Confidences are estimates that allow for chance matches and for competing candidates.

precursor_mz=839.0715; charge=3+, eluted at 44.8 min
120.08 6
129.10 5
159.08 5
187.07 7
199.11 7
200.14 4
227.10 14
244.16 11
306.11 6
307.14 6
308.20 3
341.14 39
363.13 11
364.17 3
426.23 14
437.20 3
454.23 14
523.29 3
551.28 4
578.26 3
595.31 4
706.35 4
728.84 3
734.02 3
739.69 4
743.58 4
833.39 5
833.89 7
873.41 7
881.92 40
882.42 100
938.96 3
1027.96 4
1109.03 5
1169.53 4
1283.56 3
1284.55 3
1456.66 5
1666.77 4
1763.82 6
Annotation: 307.14: y2+ +C(cam)K | 578.26: y4+ +D(cam)V | 706.35: y5+ +K | 1283.56: y10+ | 833.39: y14++ | 881.92: y15++ +P | 187.07: b2+ +DA | 129.10: y1-H2O+ | 873.41: y15-NH3++ | 159.08: a2+ | 308.20: LPP internal | 341.14: PEN internal | 454.23: IPEN internal | 551.28: PENLP internal | 595.31: PPLTAD internal | 120.08: imm. F | 833.89: y14++ 13C
Top candidate: DAIPENLPPLTADFAEDKD(cam)VC(cam)K
Est. probability: 35%
Precursor neutral mass: 2514.193 Da

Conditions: The origin of the sample is Mus musculus. Sample details: material: keratinocytes; genotype: Cre-inducible TurboID-MAP3K1 transgenic. Digestion enzyme: trypsin. The measurements used Orbitrap Eclipse as the mass spectrometer and HCD for fragmentation.